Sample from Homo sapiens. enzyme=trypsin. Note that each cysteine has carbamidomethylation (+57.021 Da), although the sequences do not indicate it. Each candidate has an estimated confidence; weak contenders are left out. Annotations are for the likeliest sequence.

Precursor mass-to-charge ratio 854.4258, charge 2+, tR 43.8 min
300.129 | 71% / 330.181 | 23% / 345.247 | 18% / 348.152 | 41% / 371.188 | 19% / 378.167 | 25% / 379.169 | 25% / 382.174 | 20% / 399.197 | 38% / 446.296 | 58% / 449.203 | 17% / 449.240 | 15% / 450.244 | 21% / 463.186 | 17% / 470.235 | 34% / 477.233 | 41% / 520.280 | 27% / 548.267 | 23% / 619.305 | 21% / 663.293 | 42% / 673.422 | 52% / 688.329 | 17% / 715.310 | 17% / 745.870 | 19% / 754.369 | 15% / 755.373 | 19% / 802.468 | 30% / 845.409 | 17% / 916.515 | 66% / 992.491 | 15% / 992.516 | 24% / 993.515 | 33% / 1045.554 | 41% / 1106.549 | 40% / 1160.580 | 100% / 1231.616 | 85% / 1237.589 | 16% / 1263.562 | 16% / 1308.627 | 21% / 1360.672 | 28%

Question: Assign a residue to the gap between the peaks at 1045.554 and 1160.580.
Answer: The spacing of 115.026 matches aspartate (D), whose residue mass is 115.027.

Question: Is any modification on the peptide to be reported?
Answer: No modification to report.

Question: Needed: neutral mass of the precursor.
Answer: M = (m/z − 1.00728) × 2 = 1706.837 Da.

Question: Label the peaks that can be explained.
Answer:
345.247  y3
446.296  y4
673.422  y6
802.468  y7
916.515  y8
1045.554  y9
1160.580  y10
1231.616  y11
1360.672  y12
754.369  y13 2+
477.233  b4
548.267  b5
663.293  b6
450.244  y8-NH3 2+
330.181  b3-H2O
449.240  a4
520.280  a5
845.409  prec-H2O 2+
378.167  int. TFE
449.203  int. TFEA

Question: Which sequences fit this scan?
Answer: VTFEADENENITVVK
P(correct): 99%
Close rivals: none found

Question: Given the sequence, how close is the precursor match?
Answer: Calculation gives m/z 854.4254, hence an error of +0.4 ppm.

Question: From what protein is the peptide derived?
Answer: MICOS complex subunit MIC19 (CHCHD3, Q9NX63), residues 10 to 24.

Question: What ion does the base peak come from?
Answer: m/z 1160.580 corresponds to y10, i.e. the last 10 residues (DENENITVVK), charge 1+.